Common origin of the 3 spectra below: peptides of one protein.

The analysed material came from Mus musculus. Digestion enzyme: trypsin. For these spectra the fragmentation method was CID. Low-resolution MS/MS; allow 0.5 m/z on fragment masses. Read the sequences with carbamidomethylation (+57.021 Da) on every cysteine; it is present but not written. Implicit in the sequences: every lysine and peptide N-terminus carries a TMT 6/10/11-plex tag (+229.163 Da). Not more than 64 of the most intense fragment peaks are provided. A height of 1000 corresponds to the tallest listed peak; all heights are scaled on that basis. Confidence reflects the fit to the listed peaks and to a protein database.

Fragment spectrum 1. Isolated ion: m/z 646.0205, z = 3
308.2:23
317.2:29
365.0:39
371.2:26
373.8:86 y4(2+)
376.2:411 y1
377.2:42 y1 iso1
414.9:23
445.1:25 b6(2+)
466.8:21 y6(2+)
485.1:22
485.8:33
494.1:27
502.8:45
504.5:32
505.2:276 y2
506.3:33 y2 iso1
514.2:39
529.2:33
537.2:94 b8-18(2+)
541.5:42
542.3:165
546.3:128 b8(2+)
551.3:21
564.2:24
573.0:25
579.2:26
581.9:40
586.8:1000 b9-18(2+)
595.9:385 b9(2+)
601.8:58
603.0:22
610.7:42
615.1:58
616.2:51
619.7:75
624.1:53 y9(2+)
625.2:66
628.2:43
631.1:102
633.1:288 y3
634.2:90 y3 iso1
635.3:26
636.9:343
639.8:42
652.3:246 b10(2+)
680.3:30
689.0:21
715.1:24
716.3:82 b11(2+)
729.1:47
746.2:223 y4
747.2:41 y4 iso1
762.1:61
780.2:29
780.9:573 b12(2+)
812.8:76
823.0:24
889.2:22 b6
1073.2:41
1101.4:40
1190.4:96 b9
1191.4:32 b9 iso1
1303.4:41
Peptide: MAQESLDSVLQEK, probability 99%

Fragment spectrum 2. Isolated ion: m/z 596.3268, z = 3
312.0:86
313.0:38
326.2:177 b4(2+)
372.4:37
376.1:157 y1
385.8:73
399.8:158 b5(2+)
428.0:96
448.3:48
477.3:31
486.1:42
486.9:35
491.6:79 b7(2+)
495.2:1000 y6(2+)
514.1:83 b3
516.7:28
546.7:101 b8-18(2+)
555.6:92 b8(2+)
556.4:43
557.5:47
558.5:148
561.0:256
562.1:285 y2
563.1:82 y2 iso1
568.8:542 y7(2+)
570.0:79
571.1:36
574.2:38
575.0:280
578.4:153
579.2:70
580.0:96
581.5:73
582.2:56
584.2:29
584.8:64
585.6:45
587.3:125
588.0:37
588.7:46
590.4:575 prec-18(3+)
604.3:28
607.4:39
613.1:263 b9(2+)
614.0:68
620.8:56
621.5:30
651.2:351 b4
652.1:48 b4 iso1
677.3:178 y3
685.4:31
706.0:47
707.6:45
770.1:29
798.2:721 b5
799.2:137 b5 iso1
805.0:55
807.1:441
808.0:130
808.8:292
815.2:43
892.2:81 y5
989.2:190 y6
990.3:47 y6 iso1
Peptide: NLGHFPSQDWK, probability 99%

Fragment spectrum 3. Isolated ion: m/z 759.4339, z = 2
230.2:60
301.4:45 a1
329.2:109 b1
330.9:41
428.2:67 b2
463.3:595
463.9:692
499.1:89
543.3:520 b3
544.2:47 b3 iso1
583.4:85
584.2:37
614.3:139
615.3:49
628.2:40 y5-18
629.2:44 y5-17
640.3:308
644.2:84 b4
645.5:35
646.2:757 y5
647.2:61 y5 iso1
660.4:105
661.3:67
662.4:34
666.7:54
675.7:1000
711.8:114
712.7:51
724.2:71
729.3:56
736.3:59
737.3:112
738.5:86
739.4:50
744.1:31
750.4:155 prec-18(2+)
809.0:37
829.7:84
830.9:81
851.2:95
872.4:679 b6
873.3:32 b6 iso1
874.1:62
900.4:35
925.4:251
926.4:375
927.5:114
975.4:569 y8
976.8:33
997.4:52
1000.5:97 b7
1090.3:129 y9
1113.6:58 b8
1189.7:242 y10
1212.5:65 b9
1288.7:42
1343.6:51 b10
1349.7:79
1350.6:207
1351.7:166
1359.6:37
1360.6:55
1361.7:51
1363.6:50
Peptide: VVDTIDQLVMR, probability 99%

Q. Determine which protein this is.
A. SURP and G-patch domain-containing protein 2 (Sugp2, Q8CH09).

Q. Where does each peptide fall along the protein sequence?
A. MAQESLDSVLQEK (6-18), NLGHFPSQDWK (124-134), VVDTIDQLVMR (569-579).

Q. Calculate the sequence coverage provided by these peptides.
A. 3% of the protein: 35 of 1067 residues.